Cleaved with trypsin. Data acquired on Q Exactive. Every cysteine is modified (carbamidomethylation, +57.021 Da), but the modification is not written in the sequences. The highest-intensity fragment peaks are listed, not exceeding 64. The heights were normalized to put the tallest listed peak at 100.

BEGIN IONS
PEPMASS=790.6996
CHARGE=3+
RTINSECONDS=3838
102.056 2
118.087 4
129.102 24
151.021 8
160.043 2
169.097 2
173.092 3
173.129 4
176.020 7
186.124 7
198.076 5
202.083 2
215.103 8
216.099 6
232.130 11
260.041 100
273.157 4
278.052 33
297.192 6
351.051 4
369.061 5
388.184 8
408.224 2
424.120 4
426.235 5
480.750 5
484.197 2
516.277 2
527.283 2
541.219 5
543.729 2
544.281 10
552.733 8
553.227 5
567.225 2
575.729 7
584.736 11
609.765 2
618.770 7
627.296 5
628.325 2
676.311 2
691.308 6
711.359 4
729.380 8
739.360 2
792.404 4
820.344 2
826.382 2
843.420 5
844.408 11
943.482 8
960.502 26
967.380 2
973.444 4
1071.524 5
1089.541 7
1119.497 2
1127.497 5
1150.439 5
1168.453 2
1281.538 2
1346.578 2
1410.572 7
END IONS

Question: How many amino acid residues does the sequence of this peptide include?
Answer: The peptide has 22 residues.

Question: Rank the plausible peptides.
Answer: SGKDGVM(+15.99)EM(+15.99)NSIEPAKETTTNV
How sure: 99%

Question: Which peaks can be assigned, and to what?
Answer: 102.056 (Imm-E); 118.087 (y1); 215.103 (y2-NH3); 232.130 (y2); 273.157 (b3); 297.192 (internal PAK); 388.184 (b4); 424.120 (internal M(+15.99)EM(+15.99)); 426.235 (internal EPAK); 480.750 (y9^2+); 484.197 (b9^2+); 516.277 (a6); 527.283 (internal PAKET); 541.219 (b10^2+); 544.281 (b6); 575.729 (b11-H2O^2+); 584.736 (b11^2+); 691.308 (b7); 792.404 (y7); 820.344 (b8); 943.482 (y9-NH3); 960.502 (y9); 967.380 (b9); 1071.524 (y10-H2O); 1089.541 (y10); 1150.439 (b11-H2O); 1168.453 (b11); 1281.538 (b12); 1410.572 (b13)

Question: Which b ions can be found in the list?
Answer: b3, b4, b6, b7, b8, b9, b10, b11, b12 and b13.

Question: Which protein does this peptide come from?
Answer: Solute carrier family 2, facilitated glucose transporter member 3 (SLC2A3, P11169, Homo sapiens), residues 475 to 496.

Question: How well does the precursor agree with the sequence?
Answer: The mass error is +1.8 ppm, as the calculated m/z is 790.6982.